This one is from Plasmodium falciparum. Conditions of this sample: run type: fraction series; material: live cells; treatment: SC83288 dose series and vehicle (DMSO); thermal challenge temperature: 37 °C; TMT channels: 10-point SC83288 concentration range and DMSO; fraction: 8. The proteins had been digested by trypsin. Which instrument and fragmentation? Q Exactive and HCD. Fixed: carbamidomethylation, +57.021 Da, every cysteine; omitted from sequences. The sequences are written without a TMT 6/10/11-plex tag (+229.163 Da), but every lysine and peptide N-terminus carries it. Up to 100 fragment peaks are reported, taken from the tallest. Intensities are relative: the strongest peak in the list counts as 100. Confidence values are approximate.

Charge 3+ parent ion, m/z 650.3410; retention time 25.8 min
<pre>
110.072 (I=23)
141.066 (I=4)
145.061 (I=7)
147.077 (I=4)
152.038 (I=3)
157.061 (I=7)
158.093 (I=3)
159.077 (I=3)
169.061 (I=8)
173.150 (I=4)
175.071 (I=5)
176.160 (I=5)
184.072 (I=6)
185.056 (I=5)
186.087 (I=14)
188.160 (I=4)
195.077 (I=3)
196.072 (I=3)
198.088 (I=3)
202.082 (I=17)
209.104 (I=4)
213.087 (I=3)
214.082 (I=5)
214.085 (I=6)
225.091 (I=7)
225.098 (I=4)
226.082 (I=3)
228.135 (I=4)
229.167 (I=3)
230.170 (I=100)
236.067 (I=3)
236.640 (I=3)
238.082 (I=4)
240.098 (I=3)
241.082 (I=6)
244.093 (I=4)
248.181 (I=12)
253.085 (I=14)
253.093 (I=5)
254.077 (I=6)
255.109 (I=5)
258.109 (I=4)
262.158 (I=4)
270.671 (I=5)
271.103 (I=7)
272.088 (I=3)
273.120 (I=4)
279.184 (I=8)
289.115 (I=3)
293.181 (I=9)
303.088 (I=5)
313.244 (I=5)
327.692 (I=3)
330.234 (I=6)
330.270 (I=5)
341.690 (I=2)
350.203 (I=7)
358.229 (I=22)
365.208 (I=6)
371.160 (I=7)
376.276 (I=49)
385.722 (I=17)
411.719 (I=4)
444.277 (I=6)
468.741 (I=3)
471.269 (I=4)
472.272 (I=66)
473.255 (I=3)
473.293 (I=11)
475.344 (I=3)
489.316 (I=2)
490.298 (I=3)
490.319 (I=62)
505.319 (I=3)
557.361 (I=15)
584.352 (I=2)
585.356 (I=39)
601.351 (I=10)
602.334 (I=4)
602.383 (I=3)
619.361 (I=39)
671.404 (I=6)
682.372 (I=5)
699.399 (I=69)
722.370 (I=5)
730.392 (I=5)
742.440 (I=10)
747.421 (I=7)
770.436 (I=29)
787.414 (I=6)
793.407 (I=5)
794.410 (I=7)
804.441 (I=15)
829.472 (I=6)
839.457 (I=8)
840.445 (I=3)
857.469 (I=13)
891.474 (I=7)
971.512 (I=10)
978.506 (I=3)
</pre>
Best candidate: QNLNASNSSGQENK, 99%
Modifications: only the fixed ones
Formula: C73[13C]8H135N23[15N]2O30
Monoisotopic mass: 1948.0016 Da
Error: -0.2 ppm
Intensity explained: 73%
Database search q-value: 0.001
Protein's organism: Plasmodium falciparum
Neutral mass: 1948.001 Da
Order not fixed by the main ion series: none
Peak assignments:
230.170 tag ion
699.399 b(4)+
472.272 b(2)+
490.319 y(2)+
376.276 y(1)+
585.356 b(3)+
619.361 y(3)+
770.436 b(5)+
358.229 b(1)+
202.082 internal SN
804.441 y(5)+
557.361 a(3)+
186.087 internal NA
857.469 b(6)+
473.293 y(2)-NH3+
971.512 b(7)+
601.351 y(3)-H2O+
742.440 a(5)+
839.457 b(6)-H2O+
747.421 y(4)+
145.061 internal SG
891.474 y(6)+
271.103 internal SNS-H2O
157.061 internal SS-H2O
330.234 a(1)+
184.072 internal SN-H2O
787.414 y(5)-NH3+
365.208 y(4)-H2O++
444.277 a(2)+
829.472 a(6)+
671.404 a(4)+
175.071 internal SS
730.392 y(4)-NH3+
255.109 internal NAS-H2O
682.372 b(4)-NH3+
228.135 internal NL
602.334 y(3)-NH3+
273.120 internal NAS
258.109 internal QE
147.077 internal SS-CO
244.093 internal EN
141.066 internal AS-H2O
840.445 b(6)-NH3+
978.506 y(7)+
226.082 internal EN-H2O
159.077 internal AS
289.115 internal SNS
158.093 internal NA-CO
240.098 internal QE-H2O